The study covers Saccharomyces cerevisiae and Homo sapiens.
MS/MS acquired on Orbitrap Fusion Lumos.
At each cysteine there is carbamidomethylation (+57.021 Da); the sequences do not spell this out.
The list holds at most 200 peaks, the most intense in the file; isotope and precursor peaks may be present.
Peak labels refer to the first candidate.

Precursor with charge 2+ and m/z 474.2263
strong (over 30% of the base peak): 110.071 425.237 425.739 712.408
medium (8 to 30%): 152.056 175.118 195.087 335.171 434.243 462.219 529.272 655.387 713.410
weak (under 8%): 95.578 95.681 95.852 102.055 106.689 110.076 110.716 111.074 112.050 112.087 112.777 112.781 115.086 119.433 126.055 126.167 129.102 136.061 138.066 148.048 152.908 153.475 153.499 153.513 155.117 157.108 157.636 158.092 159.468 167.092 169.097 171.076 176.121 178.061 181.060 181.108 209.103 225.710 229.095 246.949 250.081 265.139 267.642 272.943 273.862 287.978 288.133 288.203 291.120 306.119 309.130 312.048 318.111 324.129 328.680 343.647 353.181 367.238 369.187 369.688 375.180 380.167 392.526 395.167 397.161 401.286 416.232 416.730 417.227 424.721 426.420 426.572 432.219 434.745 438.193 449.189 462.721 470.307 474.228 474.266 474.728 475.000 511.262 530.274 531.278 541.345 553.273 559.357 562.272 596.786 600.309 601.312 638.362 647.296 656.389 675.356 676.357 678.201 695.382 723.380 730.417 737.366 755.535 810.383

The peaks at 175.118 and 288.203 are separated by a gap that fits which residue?
Gap 113.085: leucine or isoleucine (L/I), residue mass 113.084.

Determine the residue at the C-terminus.
Arginine (R)

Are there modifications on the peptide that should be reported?
Yes, modified as follows: phosphorylation on S5.

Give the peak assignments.
175.12: y1
288.20: y2
401.29: y3
810.38: y7
195.09: b2
309.13: b3
380.17: b4
157.11: y1-H2O
158.09: y1-NH3
470.31: y4-H3PO4
541.35: y5-H3PO4
655.39: y6-H3PO4
712.41: y7-H3PO4
291.12: b3-H2O
449.19: b5-H3PO4
562.27: b6-H3PO4
675.36: b7-H3PO4
167.09: a2
425.24: prec-H3PO4++
474.23: prec++
110.07: immonium H
112.09: immonium R-NH3
111.07: immonium H M+1
176.12: y1 M+1
425.74: prec-H3PO4++ M+1
474.73: prec++ M+1
656.39: y6-H3PO4 M+1
676.36: b7-H3PO4 M+1
713.41: y7-H3PO4 M+1

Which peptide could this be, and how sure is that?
{"HGNAS[+79.9663]LIR": "99%"}

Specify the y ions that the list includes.
y1, y2, y3 and y7.